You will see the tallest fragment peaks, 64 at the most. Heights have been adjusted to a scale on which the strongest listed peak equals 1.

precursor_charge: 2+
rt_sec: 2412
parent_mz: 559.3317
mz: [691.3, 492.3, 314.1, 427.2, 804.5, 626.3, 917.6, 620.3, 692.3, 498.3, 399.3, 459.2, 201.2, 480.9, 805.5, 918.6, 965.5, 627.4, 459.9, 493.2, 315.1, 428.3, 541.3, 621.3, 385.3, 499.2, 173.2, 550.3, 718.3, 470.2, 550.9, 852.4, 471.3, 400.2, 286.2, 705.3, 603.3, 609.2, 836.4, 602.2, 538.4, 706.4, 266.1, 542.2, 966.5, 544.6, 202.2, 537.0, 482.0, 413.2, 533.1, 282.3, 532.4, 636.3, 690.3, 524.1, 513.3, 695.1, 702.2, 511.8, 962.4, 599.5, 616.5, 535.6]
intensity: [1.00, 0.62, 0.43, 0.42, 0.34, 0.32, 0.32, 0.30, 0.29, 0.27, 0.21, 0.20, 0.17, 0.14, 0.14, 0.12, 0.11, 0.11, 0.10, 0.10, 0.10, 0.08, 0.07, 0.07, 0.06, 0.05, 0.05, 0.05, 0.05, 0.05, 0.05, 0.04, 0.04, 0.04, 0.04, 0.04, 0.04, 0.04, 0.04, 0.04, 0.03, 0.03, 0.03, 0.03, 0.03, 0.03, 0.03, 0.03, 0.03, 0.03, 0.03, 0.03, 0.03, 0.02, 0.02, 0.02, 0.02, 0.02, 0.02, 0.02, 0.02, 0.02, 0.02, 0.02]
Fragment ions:
266.1: y2 +LK[+6.0201]
492.3: y4 +PE
620.3: y5 +Q
691.3: y6 +A
804.5: y7 +I
917.6: y8 +L
459.2: y8++
201.2: b2 +AE
314.1: b3 +L
427.2: b4 +I
498.3: b5 +A
626.3: b6 +Q
852.4: b8 +PE
965.5: b9 +L
603.3: y5-NH3
705.3: b7-H2O
173.2: a2
286.2: a3
399.3: a4
550.3: prec-H2O++
428.3: b4 isotope
493.2: y4 isotope
499.2: b5 isotope
621.3: y5 isotope
627.4: b6 isotope
692.3: y6 isotope
805.5: y7 isotope
918.6: y8 isotope
966.5: b9 isotope
Ranked matches: {"AELIAQPELK[+6.0201]": "confident, 99%"}
Modified residues: a heavy SILAC label on K10; Molecular formula: C44[13C]6H86N12O16; Theoretical neutral mass: 1116.6486 Da; Precursor mass error: +0.2 ppm; Precursor neutral mass: 1116.649 Da

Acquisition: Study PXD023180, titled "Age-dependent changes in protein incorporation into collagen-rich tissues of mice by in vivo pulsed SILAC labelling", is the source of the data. Organism of origin: Mus musculus. Protease for the digest: trypsin. MS2 fragmentation method: CID. The fragment scans are low resolution (about ±0.5 m/z).